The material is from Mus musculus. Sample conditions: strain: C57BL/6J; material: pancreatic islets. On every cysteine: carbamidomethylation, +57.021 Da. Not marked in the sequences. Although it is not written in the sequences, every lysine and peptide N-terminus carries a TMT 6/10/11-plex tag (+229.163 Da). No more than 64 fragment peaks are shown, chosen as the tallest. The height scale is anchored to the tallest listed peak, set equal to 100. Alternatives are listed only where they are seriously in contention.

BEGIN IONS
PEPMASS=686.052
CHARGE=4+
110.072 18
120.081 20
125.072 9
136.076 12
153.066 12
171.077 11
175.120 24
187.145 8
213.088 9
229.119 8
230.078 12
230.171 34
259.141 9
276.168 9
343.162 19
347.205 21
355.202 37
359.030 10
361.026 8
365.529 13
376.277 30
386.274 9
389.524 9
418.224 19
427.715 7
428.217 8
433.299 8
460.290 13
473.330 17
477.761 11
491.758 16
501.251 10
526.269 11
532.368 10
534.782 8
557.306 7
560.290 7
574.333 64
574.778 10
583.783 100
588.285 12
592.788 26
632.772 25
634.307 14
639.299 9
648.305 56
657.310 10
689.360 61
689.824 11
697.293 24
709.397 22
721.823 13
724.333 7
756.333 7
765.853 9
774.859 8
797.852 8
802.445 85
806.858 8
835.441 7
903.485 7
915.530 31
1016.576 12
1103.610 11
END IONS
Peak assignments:
802.45 y7
574.33 y5
689.36 y6
355.20 b4^2+
230.17 whole tag
915.53 y8
632.77 b9-H3PO4^2+
175.12 y1
697.29 b10-H3PO4^2+
709.40 b4
347.21 y3
120.08 immonium F
418.22 b6-H3PO4^2+
343.16 internal LDN
110.07 immonium H
491.76 b7-H3PO4^2+
460.29 y4
1016.58 y9
230.08 internal DN
1103.61 y10
276.17 y2
259.14 y2-NH3
386.27 b1
229.12 internal LD
557.31 y5-NH3
835.44 b6-H3PO4
Match: RHADGS[+79.9663]FS[+79.9663]DEM[+15.9949]STILDNLATR
ID confidence: 85%
Other possibilities: RHADGS[+79.9663]FSDEM[+15.9949]S[+79.9663]TILDNLATR (10%)
PTMs: phosphorylation on S6, phosphorylation on S8 and oxidation on M11
Cleavages seen: 12 of 20